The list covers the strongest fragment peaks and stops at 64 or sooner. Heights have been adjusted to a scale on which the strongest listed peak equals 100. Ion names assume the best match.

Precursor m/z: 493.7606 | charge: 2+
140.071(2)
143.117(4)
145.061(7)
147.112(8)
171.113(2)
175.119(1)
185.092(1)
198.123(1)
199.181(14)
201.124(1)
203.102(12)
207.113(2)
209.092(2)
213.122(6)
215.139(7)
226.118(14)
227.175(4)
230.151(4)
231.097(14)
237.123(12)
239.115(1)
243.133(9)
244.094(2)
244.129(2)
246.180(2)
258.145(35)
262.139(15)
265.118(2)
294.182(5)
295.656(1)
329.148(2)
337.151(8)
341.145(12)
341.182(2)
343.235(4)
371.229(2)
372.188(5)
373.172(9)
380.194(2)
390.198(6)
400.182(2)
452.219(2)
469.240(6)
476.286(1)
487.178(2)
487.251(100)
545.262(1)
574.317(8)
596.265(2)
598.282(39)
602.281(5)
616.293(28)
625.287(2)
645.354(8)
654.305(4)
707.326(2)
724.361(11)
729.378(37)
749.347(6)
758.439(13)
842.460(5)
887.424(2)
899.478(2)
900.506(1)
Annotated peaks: y1 +K (147.112); y2 +D (262.139); y3 +Q (390.198); y4 +P (487.251); y4^2 (244.129); y5 +E (616.293); y6 +I (729.378); y7 +L (842.460); y8 +G (899.478); b2 +SG (145.061); b3 +L (258.145); b4 +I (371.229); y3-18 (372.188); y3-17 (373.172); y4-18 (469.240); y5-18 (598.282); a3 (230.151); a4 (343.235); GL-28 internal (143.117); GL internal (171.113); PQ-28 internal (198.123); LI-28 internal (199.181); IE-28 internal (215.139); PQ internal (226.118); LI internal (227.175); IE internal (243.133); QD internal (244.094); PQD internal (341.145)
Best match: SGLIEPQDK
Estimated confidence: 0.99
Formula: C42H71N11O16 | Monoisotopic mass: 985.5080 Da | Precursor mass error: -1.4 ppm | Explained intensity: 72% | Bond coverage: 8 of 8 | Order not fixed by the main ion series: none

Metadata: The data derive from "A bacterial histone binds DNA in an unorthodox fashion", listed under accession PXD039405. Sample conditions: organism: Bdellovibrio bacteriovorus; material: cells; extract: whole cell extract; method: Q Exactive, HCD, 120 min gradient. Enzyme used for proteolysis: trypsin. Which fragmentation method? HCD.